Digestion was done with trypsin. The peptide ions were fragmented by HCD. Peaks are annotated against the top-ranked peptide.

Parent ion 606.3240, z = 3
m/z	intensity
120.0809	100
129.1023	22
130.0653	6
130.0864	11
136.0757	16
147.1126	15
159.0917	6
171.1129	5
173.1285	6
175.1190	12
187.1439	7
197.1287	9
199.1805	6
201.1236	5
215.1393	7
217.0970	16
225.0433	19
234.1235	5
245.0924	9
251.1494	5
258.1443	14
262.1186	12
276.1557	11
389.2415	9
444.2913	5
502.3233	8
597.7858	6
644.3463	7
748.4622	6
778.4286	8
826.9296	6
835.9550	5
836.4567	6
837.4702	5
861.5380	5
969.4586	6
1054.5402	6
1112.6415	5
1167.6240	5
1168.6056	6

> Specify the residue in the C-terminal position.
Lysine (K).

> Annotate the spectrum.
y1: 147.11
y2: 276.16
y3: 389.24
y4: 502.32
y6: 748.46
y7: 861.54
y9: 1112.64
y13++: 778.43
b2: 262.12
y1-H2O: 129.10
y1-NH3: 130.09
y2-H2O: 258.14
b2-NH3: 245.09
b14-H2O++: 826.93
a2: 234.12
HL internal: 251.15
imm F: 120.08

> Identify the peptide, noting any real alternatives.
* FNSDQLNHLFVLIQ[Deamidated]K (confidence 99%)

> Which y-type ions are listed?
y1, y2, y3, y4, y6, y7, y9 and y13.

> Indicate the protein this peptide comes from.
Ubiquitin carboxyl-terminal hydrolase 24 (USP24, Q9UPU5), residues 504 to 518.

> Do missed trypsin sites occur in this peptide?
None.

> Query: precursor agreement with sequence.
Taking 606.3246 as the calculated m/z, the error equals -1.0 ppm.